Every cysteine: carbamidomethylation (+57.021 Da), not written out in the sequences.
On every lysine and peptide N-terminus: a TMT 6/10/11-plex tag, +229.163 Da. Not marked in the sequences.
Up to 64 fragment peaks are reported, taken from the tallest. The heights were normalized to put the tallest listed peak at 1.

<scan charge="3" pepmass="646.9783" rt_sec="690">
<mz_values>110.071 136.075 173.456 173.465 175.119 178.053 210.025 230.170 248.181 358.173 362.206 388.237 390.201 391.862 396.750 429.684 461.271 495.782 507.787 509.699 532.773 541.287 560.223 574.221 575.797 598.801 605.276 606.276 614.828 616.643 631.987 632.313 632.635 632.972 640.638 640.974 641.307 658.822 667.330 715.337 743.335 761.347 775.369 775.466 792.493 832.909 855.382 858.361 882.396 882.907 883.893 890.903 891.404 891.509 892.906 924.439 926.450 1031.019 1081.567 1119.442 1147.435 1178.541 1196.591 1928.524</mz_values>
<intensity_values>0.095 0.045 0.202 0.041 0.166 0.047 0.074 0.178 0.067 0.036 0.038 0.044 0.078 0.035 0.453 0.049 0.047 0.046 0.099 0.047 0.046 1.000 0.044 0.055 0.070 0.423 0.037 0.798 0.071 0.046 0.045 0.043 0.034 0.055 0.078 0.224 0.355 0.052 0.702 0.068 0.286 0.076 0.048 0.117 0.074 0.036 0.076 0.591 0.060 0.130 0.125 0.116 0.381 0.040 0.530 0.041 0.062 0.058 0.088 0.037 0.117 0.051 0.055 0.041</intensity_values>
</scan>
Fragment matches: 175.119 y1, 792.493 y4, 396.750 y4^2+, 461.271 y5^2+, 1081.567 y6, 541.287 y6^2+, 1196.591 y7, 598.801 y7^2+, 667.330 y8^2+, 775.369 y10^2+, 390.201 b1, 606.276 b3, 743.335 b4, 858.361 b5, 429.684 b5^2+, 509.699 b6^2+, 1147.435 b7, 574.221 b7^2+, 882.907 b10^2+, 775.466 y4-NH3, 388.237 y4-NH3^2+, 532.773 y6-NH3^2+, 658.822 y8-NH3^2+, 362.206 a1, 715.337 a4, 1119.442 a7, 640.974 precursor-H2O^3+, 641.307 precursor-NH3^3+, 110.071 imm H, 136.075 imm Y, 230.170 intact tag
Top candidate: CTDHN(deam)CEPYKR (99%)
Mods: deamidation on N5
Intensity explained: 69%
Bond coverage: 7 of 10
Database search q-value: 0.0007
Species: Homo sapiens
Order taken from the database: T2-D3, P8-K10

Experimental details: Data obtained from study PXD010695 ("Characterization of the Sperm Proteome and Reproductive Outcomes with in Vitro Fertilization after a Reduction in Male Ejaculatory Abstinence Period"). Organism: Homo sapiens. Sample details: material: sperm from semen; clinical group: normal. The proteins had been digested by trypsin. Mass spectrometer: Orbitrap Fusion. Fragmentation method: HCD.